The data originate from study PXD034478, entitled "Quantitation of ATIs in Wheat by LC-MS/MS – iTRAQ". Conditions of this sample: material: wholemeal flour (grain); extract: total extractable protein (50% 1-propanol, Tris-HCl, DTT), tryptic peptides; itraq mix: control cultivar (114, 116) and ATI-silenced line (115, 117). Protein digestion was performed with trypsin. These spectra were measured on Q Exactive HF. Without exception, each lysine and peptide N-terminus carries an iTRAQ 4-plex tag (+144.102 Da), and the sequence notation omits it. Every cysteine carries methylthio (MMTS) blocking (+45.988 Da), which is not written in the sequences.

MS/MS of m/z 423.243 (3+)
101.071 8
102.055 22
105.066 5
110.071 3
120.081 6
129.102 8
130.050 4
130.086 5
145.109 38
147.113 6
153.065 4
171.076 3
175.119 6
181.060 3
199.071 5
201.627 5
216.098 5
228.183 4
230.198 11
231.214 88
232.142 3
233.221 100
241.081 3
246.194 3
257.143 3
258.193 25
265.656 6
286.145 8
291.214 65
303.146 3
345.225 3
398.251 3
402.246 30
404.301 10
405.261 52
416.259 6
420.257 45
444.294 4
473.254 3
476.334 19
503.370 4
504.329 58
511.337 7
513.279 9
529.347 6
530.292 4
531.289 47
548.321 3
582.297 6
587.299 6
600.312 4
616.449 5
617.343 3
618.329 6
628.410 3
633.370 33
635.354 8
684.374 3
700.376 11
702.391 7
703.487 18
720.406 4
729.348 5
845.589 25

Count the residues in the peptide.
A total of 8 residues.

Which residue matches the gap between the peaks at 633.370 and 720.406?
Gap of 87.036 observed, consistent with residue mass 87.032 for serine (S).

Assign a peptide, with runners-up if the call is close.
IFVESQEK
P(correct): 99%
Close rivals: none in contention

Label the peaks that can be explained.
mz,ion
291.214,y1
420.257,y2
548.321,y3
635.354,y4
258.193,b1
405.261,b2
504.329,b3
633.370,b4
720.406,b5
402.246,y2-H2O
201.627,y2-H2O²⁺
531.289,y3-NH3
265.656,y3-H2O²⁺
617.343,y4-H2O
702.391,b5-H2O
230.198,a1
476.334,a3
216.098,int SQ
101.071,Imm-Q
102.055,Imm-E
120.081,Imm-F
145.109,tag ion

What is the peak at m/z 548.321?
m/z 548.321, ion y3, the last 3 residues (QEK), charge 1+.

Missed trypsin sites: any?
None present.

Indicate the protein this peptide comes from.
Clathrin light chain (TRITD_2Bv1G257050, A0A9R1Q2X8, Triticum turgidum), residues 183 to 190; it is shared, with other genes numbering 5.